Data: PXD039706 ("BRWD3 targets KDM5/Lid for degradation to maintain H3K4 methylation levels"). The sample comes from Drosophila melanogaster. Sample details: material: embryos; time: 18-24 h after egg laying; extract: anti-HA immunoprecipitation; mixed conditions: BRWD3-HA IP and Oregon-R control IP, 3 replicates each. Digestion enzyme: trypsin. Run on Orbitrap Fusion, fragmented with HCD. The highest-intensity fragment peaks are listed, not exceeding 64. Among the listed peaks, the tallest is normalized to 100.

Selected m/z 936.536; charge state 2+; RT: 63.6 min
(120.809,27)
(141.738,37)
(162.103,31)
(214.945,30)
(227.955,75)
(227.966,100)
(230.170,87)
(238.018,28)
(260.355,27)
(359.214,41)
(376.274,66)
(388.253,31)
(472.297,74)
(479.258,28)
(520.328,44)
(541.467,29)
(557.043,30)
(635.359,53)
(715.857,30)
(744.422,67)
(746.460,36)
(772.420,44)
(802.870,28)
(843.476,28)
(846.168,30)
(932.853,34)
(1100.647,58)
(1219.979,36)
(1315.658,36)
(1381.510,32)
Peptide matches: {"[+229.1629]-ELYHPEQLISGK[+229.1629]": "99%"}
Theoretical neutral mass: 1871.0558 Da | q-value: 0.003 | Measured neutral mass: 1871.057 Da
Ions assigned:
376.274	y1
520.328	y3
1100.647	y8
359.214	b1
472.297	b2
635.359	b3
772.420	b4
744.422	a4
230.170	intact tag